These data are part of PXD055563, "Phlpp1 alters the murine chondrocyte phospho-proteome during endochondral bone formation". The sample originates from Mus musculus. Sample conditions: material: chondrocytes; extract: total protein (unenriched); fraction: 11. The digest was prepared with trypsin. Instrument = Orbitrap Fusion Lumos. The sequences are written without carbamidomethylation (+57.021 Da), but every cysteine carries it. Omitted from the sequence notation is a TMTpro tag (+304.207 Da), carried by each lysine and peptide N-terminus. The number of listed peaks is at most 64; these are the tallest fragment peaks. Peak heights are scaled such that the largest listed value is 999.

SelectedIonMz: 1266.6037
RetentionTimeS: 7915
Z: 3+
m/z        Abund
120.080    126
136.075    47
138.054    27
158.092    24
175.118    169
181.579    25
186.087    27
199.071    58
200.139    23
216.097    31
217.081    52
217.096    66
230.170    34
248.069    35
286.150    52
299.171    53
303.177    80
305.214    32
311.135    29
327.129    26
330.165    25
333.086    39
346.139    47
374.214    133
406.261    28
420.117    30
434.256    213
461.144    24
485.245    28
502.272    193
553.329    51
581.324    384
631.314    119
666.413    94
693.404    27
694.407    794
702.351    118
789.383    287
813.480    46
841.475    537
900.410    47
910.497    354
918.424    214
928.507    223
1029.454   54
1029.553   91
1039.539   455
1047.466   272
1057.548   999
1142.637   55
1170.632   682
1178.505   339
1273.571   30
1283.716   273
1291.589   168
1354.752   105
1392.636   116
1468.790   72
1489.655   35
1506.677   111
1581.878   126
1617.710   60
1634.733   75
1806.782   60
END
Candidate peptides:
1) EFIFSELLANLYSCGDQNTLMEESAEQAQR, 99%
Mods: only the fixed ones; Chemical formula: C157[13C]7H254N40[15N]2O57S2; Calculated monoisotopic mass: 3796.7885 Da; Precursor error: +0.2 ppm; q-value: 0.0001; From protein: Dynamin-1 (Dnm1, P39053); Position in protein: 695-724; Species: Mus musculus; Observed mass: 3796.789 Da
Annotation:
| m/z | ion |
|---|---|
| 1057.548 | b6 |
| 694.407 | b3 |
| 1170.632 | b7 |
| 841.475 | b4 |
| 1039.539 | b6-18 |
| 581.324 | b2 |
| 910.497 | b5-18 |
| 1178.505 | y10 |
| 789.383 | y7 |
| 1283.716 | b8 |
| 1047.466 | y9 |
| 928.507 | b5 |
| 918.424 | y8 |
| 434.256 | b1 |
| 502.272 | y4 |
| 175.118 | y1 |
| 1291.589 | y11 |
| 374.214 | y3 |
| 120.080 | imm(F) |
| 1581.878 | b11 |
| 631.314 | y5 |
| 702.351 | y6 |
| 1392.636 | y12 |
| 1506.677 | y13 |
| 1354.752 | b9 |
| 666.413 | a3 |
| 1029.553 | a6 |
| 303.177 | y2 |
| 1634.733 | y14 |
| 1468.790 | b10 |
| 1617.710 | y14-17 |
| 1806.782 | y16 |
| 199.071 | internal SE-18 |
| 1142.637 | a7 |
| 1029.454 | y9-18 |
| 299.171 | internal LAN |
| 286.150 | y2-17 |
| 217.081 | internal SE |
| 553.329 | a2 |
| 900.410 | y8-18 |
| 136.075 | imm(Y) |
| 813.480 | a4 |
| 333.086 | internal CGD |
| 248.069 | internal SC |
| 1489.655 | y13-17 |
| 305.214 | cleaved tag |
| 216.097 | internal NT |
| 1273.571 | y11-18 |
| 420.117 | internal SCGD |
| 406.261 | a1 |
| 485.245 | y4-17 |
| 186.087 | internal AN |
| 330.165 | internal SEL |
| 461.144 | internal CGDQ |
| 158.092 | y1-17 |